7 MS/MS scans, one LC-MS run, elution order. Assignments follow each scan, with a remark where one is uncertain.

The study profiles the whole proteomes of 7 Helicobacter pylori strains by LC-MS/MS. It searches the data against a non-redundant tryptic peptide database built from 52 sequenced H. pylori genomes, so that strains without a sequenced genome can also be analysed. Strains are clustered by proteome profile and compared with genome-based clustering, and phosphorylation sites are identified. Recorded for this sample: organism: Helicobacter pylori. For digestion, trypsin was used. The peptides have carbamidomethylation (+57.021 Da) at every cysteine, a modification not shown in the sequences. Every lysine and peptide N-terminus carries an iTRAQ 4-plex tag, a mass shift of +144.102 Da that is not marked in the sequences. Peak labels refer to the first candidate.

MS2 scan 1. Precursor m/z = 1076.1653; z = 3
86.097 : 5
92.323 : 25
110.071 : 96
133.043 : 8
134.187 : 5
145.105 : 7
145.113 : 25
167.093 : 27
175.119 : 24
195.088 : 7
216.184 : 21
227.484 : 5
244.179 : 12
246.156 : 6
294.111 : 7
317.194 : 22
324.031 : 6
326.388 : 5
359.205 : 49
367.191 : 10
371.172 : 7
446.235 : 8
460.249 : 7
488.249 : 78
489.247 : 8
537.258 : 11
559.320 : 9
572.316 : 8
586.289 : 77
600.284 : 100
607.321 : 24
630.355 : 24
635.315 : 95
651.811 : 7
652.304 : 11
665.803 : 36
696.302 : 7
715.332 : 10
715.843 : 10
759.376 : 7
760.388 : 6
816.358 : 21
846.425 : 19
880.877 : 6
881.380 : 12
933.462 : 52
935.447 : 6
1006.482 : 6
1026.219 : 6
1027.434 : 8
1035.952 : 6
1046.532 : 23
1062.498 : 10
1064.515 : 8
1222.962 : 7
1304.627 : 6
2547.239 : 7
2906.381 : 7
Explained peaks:
ion	m/z
y1	175.119
y2	246.156
y3	317.194
y4	446.235
y5	559.320
y6	630.355
y8	846.425
y9	933.462
y10	1046.532
b1	244.179
b2	359.205
b3	488.249
b4	635.315
b8	1062.498
b9++	600.284
b10++	665.803
b11++	715.332
b13++	816.358
b14++	880.877
a1	216.184
a3	460.249
a4	607.321
internal GH-CO	167.093
internal GH	195.088
internal PLC	371.172
Imm-L/I	86.097
Imm-H	110.071
Imm-C(cam)	133.043
b14++ iso1	881.380
Peptide candidates: {"VDEFPLCGHMVSDEYEQLSSEALEAAR": 0.99}

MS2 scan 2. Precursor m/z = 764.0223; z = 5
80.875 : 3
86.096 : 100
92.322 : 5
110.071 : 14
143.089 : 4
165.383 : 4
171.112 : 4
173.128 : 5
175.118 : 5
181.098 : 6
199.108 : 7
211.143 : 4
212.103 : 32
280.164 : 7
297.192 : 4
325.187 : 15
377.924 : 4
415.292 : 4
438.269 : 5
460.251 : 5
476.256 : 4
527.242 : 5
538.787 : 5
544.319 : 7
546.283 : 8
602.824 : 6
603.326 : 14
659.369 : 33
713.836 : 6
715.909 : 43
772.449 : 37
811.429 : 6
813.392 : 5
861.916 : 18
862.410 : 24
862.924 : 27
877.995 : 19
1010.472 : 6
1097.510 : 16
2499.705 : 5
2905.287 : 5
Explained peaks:
ion	m/z
y1	175.118
y5	544.319
y15++	813.392
y16++	861.916
b3	460.251
b9++	546.283
b10++	602.824
b11++	659.369
b12++	715.909
b13++	772.449
b15++	877.995
internal LG	171.112
internal PT-H2O	181.098
internal PT	199.108
internal IP	211.143
internal PN	212.103
internal IPN	325.187
internal IIPN	438.269
internal PTVND	527.242
Imm-L/I	86.096
Imm-H	110.071
y16++ iso1	862.410
Peptide candidates: {"DISPQAPTHILIIPNILIPTVNDVSAEHEQALGR": 0.90}

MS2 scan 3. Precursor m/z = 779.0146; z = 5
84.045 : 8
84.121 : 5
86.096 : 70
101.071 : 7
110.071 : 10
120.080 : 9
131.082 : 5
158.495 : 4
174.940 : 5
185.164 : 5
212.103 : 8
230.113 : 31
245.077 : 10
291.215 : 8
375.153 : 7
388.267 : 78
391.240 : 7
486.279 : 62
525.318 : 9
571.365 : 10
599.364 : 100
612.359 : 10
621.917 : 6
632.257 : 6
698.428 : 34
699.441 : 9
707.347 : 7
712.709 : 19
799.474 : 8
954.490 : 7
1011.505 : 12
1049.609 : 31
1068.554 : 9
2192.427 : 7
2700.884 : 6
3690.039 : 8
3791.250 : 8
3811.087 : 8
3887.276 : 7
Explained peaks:
ion	m/z
y1	291.215
y2	388.267
y3	525.318
y4	612.359
y8	1049.609
y15++	954.490
y16++	1011.505
b4	486.279
b5	599.364
b6	698.428
b7	799.474
a5	571.365
internal PN	212.103
internal QT	230.113
internal DE	245.077
Imm-E-H2O	84.045
Imm-L/I	86.096
Imm-Q	101.071
Imm-H	110.071
Imm-F	120.080
Peptide candidates: {"AVGNIVTGTDEQTQVVLNCDVLSHFPNLLSHPK": 0.90}

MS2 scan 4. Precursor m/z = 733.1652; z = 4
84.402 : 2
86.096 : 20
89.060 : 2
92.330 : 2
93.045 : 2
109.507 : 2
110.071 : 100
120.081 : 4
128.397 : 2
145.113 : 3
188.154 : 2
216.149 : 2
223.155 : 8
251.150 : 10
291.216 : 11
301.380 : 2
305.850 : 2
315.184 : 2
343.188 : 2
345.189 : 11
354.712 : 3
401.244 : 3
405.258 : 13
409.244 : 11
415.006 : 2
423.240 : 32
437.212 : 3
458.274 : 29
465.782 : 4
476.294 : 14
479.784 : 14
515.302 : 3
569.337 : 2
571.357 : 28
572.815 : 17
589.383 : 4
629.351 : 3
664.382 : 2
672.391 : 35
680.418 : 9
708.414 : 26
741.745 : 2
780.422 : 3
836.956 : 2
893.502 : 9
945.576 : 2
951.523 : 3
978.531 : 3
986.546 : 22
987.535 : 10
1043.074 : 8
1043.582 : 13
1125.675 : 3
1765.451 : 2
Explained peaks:
ion	m/z
y1	291.216
y2	405.258
y3	476.294
y4	589.383
y10++	672.391
y12++	780.422
y14++	893.502
y16++	986.546
y17++	1043.074
b1	216.149
b2	345.189
b3	458.274
b4	571.357
b5	708.414
b5++	354.712
b6++	423.240
b7++	479.784
b8++	515.302
b9++	572.815
b10++	629.351
a1	188.154
a5	680.418
internal IH-CO	223.155
internal IH	251.150
internal HLAD	437.212
Imm-L/I	86.096
Imm-H	110.071
y17++ iso1	1043.582
Peptide candidates: {"AEIIHHLADLLTDQRDEILLANK": 0.99}

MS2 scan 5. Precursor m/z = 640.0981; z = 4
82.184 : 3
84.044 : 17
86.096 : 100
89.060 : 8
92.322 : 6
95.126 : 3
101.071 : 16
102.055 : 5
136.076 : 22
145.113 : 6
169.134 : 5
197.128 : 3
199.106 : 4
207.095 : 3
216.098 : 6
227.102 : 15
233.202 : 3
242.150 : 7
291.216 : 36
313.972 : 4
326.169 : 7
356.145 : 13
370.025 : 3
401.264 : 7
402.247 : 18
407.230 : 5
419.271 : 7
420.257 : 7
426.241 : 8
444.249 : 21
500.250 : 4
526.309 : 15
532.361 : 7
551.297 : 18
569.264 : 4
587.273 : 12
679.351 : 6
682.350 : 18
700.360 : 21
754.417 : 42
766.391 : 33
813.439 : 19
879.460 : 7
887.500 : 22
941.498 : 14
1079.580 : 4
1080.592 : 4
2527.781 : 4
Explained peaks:
ion	m/z
y1	291.216
y2	419.271
y3	532.361
y6	887.500
y6++	444.249
b5	526.309
b7	754.417
b10	1079.580
y2-H2O	401.264
y2-NH3	402.247
internal PV-CO	169.134
internal PV	197.128
internal PE-CO	199.106
internal PE	227.102
internal LQ	242.150
internal LDP	326.169
internal PEE	356.145
Imm-E-H2O	84.044
Imm-L/I	86.096
Imm-Q	101.071
Imm-E	102.055
Imm-Y	136.076
b10 iso1	1080.592
Peptide candidates: {"LGPGGLDPVEVYESLPEELQK": 0.90}
Probable co-eluting peptide: EPESILQVLSQMEK (3+), giving y2 420.257, y3 551.297, b4 587.273, y4 679.351, b5 700.360, y5 766.391, b6 813.439, b7 941.498

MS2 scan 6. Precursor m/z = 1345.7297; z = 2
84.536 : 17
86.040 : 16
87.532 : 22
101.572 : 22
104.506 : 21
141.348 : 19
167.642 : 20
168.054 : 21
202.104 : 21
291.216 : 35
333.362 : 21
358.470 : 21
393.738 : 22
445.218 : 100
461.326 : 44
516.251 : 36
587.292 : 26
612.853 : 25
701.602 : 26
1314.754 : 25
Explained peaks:
ion	m/z
y1	291.216
y3	461.326
b3	445.218
b4	516.251
b5	587.292
Peptide candidates: {"ANDAAGDGTTTATVLAQAIITEGLK": 0.60}

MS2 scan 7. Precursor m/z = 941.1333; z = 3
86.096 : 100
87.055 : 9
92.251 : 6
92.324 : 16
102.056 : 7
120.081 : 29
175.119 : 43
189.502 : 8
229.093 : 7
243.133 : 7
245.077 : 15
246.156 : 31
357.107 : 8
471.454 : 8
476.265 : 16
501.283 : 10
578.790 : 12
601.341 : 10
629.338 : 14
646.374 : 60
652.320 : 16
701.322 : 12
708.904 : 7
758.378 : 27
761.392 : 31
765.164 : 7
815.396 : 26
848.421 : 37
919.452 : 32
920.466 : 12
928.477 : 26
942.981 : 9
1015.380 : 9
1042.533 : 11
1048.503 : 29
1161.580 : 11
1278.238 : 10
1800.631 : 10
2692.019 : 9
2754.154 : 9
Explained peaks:
ion	m/z
y1	175.119
y2	246.156
y4	476.265
y6	646.374
y7	761.392
y8	848.421
y9	919.452
y10	1048.503
y11	1161.580
b3	501.283
b4	629.338
b5	758.378
b6	815.396
b7	928.477
b8	1042.533
a4	601.341
internal NN	229.093
internal EI	243.133
internal DE	245.077
Imm-L/I	86.096
Imm-N	87.055
Imm-E	102.056
Imm-F	120.081
Peptide candidates: {"IENQEGLNNFDEILEASDGIMVAR": 0.99}